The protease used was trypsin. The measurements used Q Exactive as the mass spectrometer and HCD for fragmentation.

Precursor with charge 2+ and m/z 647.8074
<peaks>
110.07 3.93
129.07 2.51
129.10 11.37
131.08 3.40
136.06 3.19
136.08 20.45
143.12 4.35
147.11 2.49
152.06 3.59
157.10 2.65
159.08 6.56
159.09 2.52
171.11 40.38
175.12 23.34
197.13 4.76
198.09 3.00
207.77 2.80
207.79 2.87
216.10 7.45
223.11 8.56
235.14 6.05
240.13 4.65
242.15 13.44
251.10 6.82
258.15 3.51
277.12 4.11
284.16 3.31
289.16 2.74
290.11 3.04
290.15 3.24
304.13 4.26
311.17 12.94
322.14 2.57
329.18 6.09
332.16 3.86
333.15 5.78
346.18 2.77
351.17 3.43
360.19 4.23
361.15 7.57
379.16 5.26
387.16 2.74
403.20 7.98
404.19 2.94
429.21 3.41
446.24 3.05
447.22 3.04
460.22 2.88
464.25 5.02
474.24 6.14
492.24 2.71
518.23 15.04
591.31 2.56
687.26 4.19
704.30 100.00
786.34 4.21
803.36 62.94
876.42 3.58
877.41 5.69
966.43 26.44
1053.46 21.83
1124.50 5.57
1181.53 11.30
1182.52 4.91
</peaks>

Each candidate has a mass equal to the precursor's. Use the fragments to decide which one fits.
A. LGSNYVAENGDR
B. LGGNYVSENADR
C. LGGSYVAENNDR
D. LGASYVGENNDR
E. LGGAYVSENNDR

D
Totals of matched b and y ions: 6 for A, 5 for B, 7 for C, 15 for D and 7 for E.

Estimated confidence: confident, 99%
Marked peaks: y1 175.12, y2 290.15, y3 404.19, y4 518.23, y6 704.30, y7 803.36, y8 966.43, y9 1053.46, y10 1124.50, y11 1181.53, b2 171.11, b3 242.15, b4 329.18, b5 492.24, b6 591.31, y3-NH3 387.16, y6-NH3 687.26, y7-NH3 786.34, b4-H2O 311.17, b5-H2O 474.24, a2 143.12, a5 464.25, int. GA 129.07, int. VG-CO 129.10, int. AS-CO 131.08, int. VG 157.10, int. AS 159.08, int. GAS-H2O 198.09, int. GAS 216.10, int. SY-CO 223.11, int. SY 251.10, int. ASY 322.14, int. GASY 379.16, Imm-Y 136.08